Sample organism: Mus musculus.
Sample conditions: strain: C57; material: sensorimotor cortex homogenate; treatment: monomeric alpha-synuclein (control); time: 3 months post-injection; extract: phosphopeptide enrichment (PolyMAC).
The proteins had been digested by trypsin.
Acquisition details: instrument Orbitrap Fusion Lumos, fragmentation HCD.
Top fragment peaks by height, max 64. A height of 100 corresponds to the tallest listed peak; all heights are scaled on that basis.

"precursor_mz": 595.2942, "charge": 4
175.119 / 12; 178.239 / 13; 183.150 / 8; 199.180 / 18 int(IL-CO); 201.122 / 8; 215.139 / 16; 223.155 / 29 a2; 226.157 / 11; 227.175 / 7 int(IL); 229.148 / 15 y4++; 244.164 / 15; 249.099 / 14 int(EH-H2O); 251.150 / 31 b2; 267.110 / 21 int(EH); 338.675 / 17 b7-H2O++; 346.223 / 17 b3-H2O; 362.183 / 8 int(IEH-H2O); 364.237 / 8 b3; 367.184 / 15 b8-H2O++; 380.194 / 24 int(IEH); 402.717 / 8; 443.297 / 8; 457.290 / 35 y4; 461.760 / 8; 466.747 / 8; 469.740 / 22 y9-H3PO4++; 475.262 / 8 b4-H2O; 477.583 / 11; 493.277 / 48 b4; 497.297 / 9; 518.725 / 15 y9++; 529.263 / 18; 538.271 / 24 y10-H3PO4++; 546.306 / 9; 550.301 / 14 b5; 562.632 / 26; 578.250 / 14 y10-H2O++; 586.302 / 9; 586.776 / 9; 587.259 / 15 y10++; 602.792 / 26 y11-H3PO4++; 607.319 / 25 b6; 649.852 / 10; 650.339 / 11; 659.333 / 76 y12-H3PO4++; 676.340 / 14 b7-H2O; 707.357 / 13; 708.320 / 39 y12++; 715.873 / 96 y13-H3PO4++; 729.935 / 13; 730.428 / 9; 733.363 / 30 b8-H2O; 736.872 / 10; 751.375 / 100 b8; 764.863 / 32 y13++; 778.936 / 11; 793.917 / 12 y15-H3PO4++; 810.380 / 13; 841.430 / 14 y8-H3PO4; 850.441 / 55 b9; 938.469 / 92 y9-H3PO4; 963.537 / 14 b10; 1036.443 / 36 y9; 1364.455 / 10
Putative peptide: HILEGGSGVIIEHPGEES(ph)PGRK
P(correct): 0.99
Alternatives: nothing close
Elemental formula: C99H161N30O36P | Calculated monoisotopic mass: 2377.1427 Da | Bonds covered: 11 of 21 | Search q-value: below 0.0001 | Source protein: Protein FAM171B (Fam171b, Q14CH0)